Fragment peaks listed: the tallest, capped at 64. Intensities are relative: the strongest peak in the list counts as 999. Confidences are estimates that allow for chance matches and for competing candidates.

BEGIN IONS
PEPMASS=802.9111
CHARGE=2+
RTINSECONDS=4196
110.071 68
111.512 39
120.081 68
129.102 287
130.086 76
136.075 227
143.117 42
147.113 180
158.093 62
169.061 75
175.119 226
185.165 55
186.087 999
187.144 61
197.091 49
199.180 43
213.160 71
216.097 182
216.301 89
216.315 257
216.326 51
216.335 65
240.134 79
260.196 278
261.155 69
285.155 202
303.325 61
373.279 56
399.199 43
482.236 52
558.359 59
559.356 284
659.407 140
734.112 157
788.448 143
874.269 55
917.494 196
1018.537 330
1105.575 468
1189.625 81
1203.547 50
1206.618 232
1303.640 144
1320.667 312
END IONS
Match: ANVNTSTEETNAILK 99%
Monoisotopic mass: 1603.8053 Da; Mass error: +1.4 ppm; Measured neutral mass: 1603.808 Da
Fragment ions: b2 186.087, y10 1105.575, y9 1018.537, y12 1320.667, y1-H2O 129.102, y2 260.196, y11 1206.618, b3 285.155, y8 917.494, int NT 216.097, y1 147.113, y12-NH3 1303.640, y7 788.448, y6 659.407, y1-NH3 130.086, b2-NH3 169.061, a2 158.093, y5 558.359, y3 373.279, b5-H2O 482.236, b4 399.199

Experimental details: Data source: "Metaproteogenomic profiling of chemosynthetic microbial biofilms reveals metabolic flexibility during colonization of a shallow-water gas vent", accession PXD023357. Experimental condition: organism: microbial mat metagenome (Epsilon- and Gammaproteobacteria); material: filamentous microbial biofilm; setting: shallow-water marine gas vent, about 3 m depth; extract: total protein, Laemmli buffer and urea, in-gel trypsin digest; method: label-free nanoLC-MS/MS, C18, Q Exactive HF, data-dependent acquisition. The sample was digested using trypsin.